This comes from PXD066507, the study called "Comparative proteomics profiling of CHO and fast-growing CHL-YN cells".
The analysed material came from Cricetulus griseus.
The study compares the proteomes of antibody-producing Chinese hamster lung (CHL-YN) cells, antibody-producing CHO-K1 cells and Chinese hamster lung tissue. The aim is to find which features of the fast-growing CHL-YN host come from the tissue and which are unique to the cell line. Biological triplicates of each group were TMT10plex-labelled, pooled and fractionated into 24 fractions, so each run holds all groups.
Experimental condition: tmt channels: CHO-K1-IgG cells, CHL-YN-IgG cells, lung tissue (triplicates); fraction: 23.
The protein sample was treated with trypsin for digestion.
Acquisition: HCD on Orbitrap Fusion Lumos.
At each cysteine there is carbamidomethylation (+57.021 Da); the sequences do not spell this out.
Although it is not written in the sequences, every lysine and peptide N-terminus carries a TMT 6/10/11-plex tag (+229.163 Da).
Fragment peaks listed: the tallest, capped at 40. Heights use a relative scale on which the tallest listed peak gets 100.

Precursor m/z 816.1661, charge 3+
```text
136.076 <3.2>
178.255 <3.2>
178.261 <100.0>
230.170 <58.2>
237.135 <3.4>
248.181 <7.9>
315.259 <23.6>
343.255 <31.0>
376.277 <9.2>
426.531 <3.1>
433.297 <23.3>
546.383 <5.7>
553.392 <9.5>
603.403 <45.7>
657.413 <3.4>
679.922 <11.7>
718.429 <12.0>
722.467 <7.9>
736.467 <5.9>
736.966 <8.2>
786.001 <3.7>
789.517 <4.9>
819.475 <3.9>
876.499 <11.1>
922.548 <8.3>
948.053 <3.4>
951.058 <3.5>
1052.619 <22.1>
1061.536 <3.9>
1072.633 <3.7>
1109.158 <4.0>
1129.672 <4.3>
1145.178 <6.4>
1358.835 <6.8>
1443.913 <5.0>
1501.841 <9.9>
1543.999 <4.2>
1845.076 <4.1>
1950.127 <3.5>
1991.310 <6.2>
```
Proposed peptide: LPIPRPGEVLGLVGTN[Deamidated]GIGK 0.99
Modified residues: deamidation on N16 | Theoretical neutral mass: 2445.4725 Da | Precursor error: +1.6 ppm | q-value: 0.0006 | Measured neutral mass: 2445.476 Da | Order not fixed by the main ion series: P2-I3, P4-G11
Ions assigned:
| m/z | ion |
|---|---|
| 230.170 | cleaved tag |
| 315.259 | a1 |
| 343.255 | b1 |
| 376.277 | y1 |
| 433.297 | y2 |
| 546.383 | y3 |
| 553.392 | b3 |
| 603.403 | y4 |
| 679.922 | b11++ |
| 718.429 | y5 |
| 736.467 | b12++ |
| 736.966 | b12++ iso1 |
| 786.001 | b13++ |
| 789.517 | b5-NH3 |
| 819.475 | y6 |
| 876.499 | y7 |
| 922.548 | b16++ |
| 951.058 | b17++ |
| 1052.619 | y19++ |
| 1072.633 | b8-NH3 |
| 1358.835 | b11 |